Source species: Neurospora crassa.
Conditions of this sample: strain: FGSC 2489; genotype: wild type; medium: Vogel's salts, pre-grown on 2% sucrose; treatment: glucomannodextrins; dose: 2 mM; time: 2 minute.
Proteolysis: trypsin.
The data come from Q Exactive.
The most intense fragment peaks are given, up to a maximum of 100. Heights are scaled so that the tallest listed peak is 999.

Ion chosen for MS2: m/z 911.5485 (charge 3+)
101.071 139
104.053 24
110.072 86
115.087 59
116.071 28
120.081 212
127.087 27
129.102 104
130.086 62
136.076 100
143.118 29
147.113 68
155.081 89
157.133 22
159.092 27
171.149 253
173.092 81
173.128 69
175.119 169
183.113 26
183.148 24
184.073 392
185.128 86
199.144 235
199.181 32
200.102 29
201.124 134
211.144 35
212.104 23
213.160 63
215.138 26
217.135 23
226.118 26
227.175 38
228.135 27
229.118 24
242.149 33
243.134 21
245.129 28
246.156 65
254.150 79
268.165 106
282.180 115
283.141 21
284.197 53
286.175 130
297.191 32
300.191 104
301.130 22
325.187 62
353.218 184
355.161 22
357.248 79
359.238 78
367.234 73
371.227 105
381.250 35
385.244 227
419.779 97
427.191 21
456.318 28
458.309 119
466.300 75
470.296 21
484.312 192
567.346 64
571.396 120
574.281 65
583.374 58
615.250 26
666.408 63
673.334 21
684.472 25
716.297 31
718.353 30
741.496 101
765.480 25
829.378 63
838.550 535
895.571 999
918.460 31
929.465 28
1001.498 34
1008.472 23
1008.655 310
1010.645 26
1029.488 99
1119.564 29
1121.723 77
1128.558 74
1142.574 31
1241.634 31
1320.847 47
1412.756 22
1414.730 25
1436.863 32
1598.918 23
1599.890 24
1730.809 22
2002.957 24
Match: VVTALVTVITHYDAQLLGPGLLVLAR [high, 90%]
PTMs: none | Elemental formula: C127H214N32O34 | Monoisotopic mass: 2731.6000 Da | Precursor error: +8.6 ppm | Explained intensity: 71% | Bonds covered: 18 of 25 | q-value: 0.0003 | Measured neutral mass: 2731.624 Da | Order taken from the database: T7-H11, Y12-D13, A14-Q15
Fragment matches: y9 at 895.571; y8 at 838.550; y10 at 1008.655; a2 at 171.149; b2 at 199.144; VTAL internal at 385.244; b5 at 484.312; b4-H2O at 353.218; y1 at 175.119; imm Q at 101.071; VT internal at 201.124; TAL internal at 286.175; y5 at 571.396; y4 at 458.309; b3-H2O at 282.180; LGP internal at 268.165; b4 at 371.227; b3 at 300.191; y7 at 741.496; imm Y at 136.076; y8^2 at 419.779; GP internal at 155.081; imm H at 110.072; AL internal at 185.128; TA internal at 173.092; y3 at 359.238; y11 at 1121.723; b5-H2O at 466.300; VT-CO internal at 173.128; y2 at 246.156; b7-H2O at 666.408; LV internal at 213.160; LGPG internal at 325.187; b6 at 583.374; ALV internal at 284.197; y13 at 1320.847; LL internal at 227.175; LLGP internal at 381.250; QL internal at 242.149; LL-CO internal at 199.181; AQ internal at 200.102; a5 at 456.318; GP-CO internal at 127.087; IT internal at 215.138; VT-H2O internal at 183.113; y6 at 684.472; b8-H2O at 765.480; GPG internal at 212.104; y15 at 1598.918; HY internal at 301.130; b13 at 1412.756; AL-CO internal at 157.133